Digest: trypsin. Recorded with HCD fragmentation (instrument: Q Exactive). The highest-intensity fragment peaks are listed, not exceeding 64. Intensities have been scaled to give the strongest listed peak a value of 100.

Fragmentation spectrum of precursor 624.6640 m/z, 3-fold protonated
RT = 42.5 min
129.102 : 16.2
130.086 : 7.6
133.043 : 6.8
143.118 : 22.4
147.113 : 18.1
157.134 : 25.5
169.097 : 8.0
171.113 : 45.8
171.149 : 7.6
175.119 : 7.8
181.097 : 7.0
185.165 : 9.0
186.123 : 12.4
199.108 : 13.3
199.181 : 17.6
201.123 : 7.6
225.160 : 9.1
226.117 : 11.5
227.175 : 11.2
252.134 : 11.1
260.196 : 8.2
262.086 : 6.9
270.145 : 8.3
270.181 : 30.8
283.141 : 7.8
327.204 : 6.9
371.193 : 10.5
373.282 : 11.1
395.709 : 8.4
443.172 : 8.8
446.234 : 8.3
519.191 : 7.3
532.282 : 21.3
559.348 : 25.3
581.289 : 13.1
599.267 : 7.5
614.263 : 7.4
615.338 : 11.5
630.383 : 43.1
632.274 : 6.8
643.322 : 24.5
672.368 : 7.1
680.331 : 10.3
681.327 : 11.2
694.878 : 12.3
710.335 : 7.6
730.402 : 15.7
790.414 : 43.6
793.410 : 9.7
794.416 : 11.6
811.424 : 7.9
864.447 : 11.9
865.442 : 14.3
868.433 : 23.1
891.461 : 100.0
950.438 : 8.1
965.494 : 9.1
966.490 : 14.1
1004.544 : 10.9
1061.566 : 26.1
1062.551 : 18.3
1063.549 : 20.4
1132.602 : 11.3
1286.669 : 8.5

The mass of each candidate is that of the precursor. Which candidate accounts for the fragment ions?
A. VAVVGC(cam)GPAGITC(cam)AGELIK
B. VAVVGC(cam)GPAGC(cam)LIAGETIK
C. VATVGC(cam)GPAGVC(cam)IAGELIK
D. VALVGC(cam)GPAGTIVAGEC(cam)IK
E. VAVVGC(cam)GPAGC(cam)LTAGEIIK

Best fit: A

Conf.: very strong
Fragment ions: 891.46 = y8+, 171.11 = b2+, 790.41 = y7+, 630.38 = y6+, 270.18 = b3+, 1061.57 = y10+, 559.35 = y5+, 643.32 = b7+, 868.43 = b10+, 143.12 = a2+, 147.11 = y1+, 199.18 = LI-CO internal, 129.10 = y1-H2O+, 615.34 = y12++, 226.12 = GPA internal, 1132.60 = y11+, 227.18 = LI internal, 373.28 = y3+, 1004.54 = y9+, 371.19 = AGEL internal, 793.41 = b9-H2O+, 1286.67 = y13+, 395.71 = y7++, 446.23 = y8++, 260.20 = y2+, 169.10 = PA internal, 811.42 = b9+, 283.14 = GPAG internal, 130.09 = y1-NH3+, 327.20 = AVVG internal, 262.09 = TC(cam) internal, 133.04 = immonium C(cam)